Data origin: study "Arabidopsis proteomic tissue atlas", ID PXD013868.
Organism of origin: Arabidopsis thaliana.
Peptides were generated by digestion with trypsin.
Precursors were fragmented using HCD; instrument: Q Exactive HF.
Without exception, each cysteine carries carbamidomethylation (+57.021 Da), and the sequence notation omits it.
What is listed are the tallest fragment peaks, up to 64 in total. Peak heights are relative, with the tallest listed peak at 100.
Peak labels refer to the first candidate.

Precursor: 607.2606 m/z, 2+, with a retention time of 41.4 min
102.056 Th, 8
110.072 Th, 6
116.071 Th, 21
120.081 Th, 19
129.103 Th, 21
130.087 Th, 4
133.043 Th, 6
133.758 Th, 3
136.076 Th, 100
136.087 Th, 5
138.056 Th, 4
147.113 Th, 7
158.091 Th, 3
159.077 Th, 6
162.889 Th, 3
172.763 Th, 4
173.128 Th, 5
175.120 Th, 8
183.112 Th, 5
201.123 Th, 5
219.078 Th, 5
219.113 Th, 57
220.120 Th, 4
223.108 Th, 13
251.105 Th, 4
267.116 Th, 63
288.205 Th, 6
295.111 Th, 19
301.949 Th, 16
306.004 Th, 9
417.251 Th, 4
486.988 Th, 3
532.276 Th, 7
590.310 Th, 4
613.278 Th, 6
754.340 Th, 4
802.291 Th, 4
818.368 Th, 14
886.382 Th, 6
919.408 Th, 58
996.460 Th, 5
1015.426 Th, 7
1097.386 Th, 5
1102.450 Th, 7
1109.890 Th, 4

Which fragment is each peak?
- imm. E, 102.06
- imm. Y, 136.08
- y1-NH3, 158.09
- int. TG, 159.08
- y1, 175.12
- a2, 267.12
- y2, 288.21
- b2, 295.11
- y3, 417.25
- y4, 532.28
- y7, 818.37
- y8, 919.41

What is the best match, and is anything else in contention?
YMTGNDDEIR - 99%